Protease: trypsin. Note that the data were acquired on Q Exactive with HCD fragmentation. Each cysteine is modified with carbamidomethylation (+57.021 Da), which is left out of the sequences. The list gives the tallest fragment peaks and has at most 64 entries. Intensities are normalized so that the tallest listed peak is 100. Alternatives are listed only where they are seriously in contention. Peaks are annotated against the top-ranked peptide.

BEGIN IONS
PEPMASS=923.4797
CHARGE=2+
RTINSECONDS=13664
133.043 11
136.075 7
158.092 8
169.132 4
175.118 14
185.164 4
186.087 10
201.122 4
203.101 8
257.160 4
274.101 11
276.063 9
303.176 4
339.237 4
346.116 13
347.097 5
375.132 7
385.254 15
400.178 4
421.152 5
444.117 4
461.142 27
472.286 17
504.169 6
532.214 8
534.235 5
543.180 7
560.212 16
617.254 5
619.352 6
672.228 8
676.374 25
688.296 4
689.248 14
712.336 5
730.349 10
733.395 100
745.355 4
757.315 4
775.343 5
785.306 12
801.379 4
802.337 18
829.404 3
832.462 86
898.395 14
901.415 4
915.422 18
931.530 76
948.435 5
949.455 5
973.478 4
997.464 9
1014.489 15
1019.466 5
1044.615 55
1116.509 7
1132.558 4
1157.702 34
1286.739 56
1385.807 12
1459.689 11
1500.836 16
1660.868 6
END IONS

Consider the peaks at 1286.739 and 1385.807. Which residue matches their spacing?
The separation is 99.068, consistent with valine (V) at residue mass 99.068.

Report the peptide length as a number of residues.
Its length is 17 residues.

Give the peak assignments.
* 133.043 = imm. C(cam)
* 158.092 = a2
* 175.118 = y1
* 186.087 = b2
* 276.063 = internal CD
* 346.116 = b3
* 375.132 = internal CDV
* 385.254 = y3
* 444.117 = b4-NH3
* 461.142 = b4
* 472.286 = y4
* 504.169 = internal CDVE
* 532.214 = a5
* 543.180 = b5-NH3
* 560.212 = b5
* 619.352 = y5
* 672.228 = b6-NH3
* 676.374 = y6
* 689.248 = b6
* 733.395 = y7
* 785.306 = b7-NH3
* 802.337 = b7
* 832.462 = y8
* 898.395 = b8-NH3
* 915.422 = b8
* 931.530 = y9
* 997.464 = b9-NH3
* 1014.489 = b9
* 1044.615 = y10
* 1157.702 = y11
* 1286.739 = y12
* 1385.807 = y13
* 1500.836 = y14
* 1660.868 = y15

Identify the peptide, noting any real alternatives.
NACDVELLVVGGFSPLR - firm, 99%

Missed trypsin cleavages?
There are none.

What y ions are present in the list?
y1, y3, y4, y5, y6, y7, y8, y9, y10, y11, y12, y13, y14 and y15.

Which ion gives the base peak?
The signal at m/z 733.395 is annotated y7: the last 7 residues (GGFSPLR), charge 1+.

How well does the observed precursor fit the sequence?
Using the theoretical m/z of 923.4800, one obtains an error of -0.3 ppm.